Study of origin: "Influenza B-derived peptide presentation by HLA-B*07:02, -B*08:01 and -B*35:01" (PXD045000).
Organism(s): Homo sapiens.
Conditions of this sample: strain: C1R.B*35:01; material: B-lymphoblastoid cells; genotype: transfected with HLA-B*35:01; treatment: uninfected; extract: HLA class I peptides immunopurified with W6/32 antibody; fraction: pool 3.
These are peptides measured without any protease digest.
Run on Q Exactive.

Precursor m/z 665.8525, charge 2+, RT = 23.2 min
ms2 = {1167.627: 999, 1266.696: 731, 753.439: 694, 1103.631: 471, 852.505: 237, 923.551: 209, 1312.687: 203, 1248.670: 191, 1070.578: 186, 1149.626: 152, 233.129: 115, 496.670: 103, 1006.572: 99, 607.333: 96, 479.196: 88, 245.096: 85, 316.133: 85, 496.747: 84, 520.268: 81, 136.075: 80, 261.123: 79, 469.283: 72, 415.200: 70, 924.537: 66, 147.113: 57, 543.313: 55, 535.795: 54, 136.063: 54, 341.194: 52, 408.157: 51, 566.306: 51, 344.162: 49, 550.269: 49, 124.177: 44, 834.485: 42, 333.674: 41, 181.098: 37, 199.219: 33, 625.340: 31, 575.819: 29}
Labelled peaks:
136.075,immonium Y
147.113,y1
233.129,a2
245.096,internal PM[+15.9949]
261.123,b2
316.133,internal PM[+15.9949]A
341.194,y3
344.162,b3-CH4SO
408.157,b3
415.200,b4-CH4SO
469.283,y4
479.196,b4
535.795,y10^2
566.306,y5-NH3
753.439,y7
852.505,y8
923.551,y9
1070.578,y10
1103.631,y11-CH4SO
1167.627,y11
ID: YPM[+15.9949]AVGLNKGHK, 0.99
PTMs: oxidation on M3
Chemical formula: C59H95N17O16S
Explained intensity: 63%
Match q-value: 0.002
Protein match: Large ribosomal subunit protein eL36 (RPL36, Q9Y3U8)
Protein positions: 5-16
Taxon: Homo sapiens
Residues whose order the peaks leave open: G6-N8, G10-H11